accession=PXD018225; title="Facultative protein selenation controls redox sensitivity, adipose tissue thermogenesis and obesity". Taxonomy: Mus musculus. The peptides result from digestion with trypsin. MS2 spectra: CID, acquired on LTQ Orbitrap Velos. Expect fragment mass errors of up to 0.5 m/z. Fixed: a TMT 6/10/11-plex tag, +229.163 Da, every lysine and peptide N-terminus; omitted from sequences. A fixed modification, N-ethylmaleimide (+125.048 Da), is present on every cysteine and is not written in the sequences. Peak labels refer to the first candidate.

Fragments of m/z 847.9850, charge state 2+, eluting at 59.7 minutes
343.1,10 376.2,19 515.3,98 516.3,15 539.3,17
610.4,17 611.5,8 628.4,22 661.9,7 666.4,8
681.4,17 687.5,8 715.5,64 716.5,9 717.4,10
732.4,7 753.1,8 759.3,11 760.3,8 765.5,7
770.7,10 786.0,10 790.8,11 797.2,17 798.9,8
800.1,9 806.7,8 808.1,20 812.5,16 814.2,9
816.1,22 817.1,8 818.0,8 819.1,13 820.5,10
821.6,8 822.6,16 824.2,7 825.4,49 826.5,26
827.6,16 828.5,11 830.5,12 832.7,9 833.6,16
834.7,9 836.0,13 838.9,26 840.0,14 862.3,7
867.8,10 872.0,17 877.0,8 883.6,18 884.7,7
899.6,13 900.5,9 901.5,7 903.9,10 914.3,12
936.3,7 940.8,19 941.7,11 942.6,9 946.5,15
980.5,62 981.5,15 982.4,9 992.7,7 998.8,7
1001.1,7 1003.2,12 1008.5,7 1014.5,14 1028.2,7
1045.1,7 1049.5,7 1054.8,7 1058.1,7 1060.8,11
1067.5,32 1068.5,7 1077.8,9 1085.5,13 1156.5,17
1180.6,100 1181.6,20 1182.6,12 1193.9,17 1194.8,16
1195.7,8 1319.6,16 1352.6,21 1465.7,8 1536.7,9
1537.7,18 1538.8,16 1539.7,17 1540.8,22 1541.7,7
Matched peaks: 1180.6 [y9], 515.3 [b3], 715.5 [b5], 980.5 [y7], 1067.5 [y8], 838.9 [precursor-H2O^2+], 628.4 [b4], 1352.6 [y11], 1181.6 [y9 13C], 376.2 [y1], 883.6 [y6 or b7], 610.4 [y3 or b4-H2O], 681.4 [y4], 539.3 [y2], 1156.5 [b10], 1319.6 [b11], 812.5 [y5 or b6], 516.3 [b3 13C], 981.5 [y7 13C], 1014.5 [b8], 1085.5 [b9], 343.1 [b1], 716.5 [b5 13C], 687.5 [a5], 1068.5 [y8 13C], 1049.5 [y8-H2O]
Top candidate: LGDLSPAMAAYK
Probability correct: 99%
Modified residues: only the fixed ones
Calculated mass: 1693.9479 Da
Error: +4.5 ppm
Organism: Mus musculus
Stretches of unproven order: G2-D3, P6-M8